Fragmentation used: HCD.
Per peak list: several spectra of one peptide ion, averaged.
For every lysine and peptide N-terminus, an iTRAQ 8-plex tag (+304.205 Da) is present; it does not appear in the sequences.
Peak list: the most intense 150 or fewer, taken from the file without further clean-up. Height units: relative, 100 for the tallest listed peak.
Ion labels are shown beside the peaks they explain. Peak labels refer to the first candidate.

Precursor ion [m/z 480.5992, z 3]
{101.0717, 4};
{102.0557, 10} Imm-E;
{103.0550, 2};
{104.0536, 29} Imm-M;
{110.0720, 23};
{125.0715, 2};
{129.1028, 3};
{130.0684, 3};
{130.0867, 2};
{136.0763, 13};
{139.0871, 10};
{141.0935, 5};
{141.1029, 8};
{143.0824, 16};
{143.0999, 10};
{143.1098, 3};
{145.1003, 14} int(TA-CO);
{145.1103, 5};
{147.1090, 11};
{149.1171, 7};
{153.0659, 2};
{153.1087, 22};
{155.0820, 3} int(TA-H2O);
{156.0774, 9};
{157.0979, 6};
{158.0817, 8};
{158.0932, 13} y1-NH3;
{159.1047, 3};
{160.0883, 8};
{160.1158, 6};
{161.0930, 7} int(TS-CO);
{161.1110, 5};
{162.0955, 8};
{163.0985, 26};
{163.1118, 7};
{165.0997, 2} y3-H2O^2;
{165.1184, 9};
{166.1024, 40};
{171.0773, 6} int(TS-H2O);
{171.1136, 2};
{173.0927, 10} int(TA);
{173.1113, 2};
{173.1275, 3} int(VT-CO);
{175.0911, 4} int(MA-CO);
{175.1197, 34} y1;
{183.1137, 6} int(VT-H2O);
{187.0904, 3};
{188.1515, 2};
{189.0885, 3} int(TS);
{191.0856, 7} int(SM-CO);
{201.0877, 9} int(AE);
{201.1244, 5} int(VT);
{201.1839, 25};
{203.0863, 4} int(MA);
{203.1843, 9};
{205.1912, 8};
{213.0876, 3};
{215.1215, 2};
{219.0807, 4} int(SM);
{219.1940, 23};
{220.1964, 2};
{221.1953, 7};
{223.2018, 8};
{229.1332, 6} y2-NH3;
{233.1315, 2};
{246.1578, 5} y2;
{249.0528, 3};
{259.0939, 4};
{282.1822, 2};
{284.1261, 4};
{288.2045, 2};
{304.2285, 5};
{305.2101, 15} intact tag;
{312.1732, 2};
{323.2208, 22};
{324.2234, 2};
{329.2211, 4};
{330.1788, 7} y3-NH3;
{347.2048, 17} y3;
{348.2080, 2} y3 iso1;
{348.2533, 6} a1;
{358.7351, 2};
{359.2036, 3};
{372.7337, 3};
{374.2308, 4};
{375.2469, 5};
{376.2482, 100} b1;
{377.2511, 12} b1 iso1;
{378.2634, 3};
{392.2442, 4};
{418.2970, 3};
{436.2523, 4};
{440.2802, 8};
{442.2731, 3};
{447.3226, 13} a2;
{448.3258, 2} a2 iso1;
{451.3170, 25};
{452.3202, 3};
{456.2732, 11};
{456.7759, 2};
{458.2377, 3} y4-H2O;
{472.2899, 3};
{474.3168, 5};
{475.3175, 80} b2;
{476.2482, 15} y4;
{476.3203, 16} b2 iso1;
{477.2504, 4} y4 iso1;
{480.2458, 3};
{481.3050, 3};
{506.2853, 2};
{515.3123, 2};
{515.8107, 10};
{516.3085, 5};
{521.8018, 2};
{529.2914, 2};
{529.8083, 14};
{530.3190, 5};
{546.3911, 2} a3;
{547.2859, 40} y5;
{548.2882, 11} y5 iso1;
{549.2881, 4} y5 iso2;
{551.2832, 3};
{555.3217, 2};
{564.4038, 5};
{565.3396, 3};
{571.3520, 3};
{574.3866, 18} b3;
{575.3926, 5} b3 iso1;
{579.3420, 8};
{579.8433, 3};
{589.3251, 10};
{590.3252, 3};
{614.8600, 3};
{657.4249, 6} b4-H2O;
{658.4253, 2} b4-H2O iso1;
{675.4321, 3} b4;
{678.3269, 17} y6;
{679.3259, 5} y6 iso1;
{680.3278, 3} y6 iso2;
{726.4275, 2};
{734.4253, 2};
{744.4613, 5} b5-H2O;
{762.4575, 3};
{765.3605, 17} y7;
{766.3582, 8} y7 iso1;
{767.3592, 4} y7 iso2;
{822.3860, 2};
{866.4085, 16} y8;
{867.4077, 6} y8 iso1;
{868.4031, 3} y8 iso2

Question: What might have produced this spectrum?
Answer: AVVTSMAETAR
Match probability: 99%

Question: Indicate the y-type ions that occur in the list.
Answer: y1, y2, y3, y4, y5, y6, y7 and y8.

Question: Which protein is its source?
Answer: Carbamoyl dehydratase HypE (hypE, P24193), residues 111 to 121.